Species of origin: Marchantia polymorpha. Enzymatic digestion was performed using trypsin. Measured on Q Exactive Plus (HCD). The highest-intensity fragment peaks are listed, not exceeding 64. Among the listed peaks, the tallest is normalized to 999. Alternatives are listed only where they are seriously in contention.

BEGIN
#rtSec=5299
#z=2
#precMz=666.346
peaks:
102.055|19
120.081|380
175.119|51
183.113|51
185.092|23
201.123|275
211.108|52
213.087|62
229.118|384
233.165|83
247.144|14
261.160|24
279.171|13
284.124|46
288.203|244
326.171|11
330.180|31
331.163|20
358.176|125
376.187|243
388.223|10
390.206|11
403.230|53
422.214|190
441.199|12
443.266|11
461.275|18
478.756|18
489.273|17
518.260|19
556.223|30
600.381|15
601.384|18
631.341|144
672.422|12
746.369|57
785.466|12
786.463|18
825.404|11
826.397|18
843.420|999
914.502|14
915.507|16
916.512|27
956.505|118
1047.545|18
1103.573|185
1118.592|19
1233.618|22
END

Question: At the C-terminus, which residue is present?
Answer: Arginine [R].

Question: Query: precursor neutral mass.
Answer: Subtract 1.00728 from the m/z and multiply the result by 2: 1330.677 Da.

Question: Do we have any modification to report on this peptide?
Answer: No, none to report.

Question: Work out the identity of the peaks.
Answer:
- 843.420: y7
- 229.118: b2
- 120.081: imm. F
- 201.123: a2
- 288.203: y2
- 376.187: b3
- 422.214: y7(2+)
- 1103.573: y9
- 631.341: y5
- 358.176: b3-H2O
- 956.505: y8
- 233.165: internal FL-CO
- 213.087: internal PD
- 746.369: y6
- 403.230: y3
- 211.108: b2-H2O
- 175.119: y1
- 556.223: internal PDLDD
- 261.160: internal FL
- 185.092: internal PD-CO
- 102.055: a1
- 518.260: y4
- 478.756: y8(2+)
- 826.397: y7-NH3
- 461.275: a4
- 489.273: b4
- 247.144: internal VF
- 441.199: internal PDLD
- 326.171: internal LPD
- 825.404: y7-H2O

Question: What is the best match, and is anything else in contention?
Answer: EVFLPDLDDLR, 99%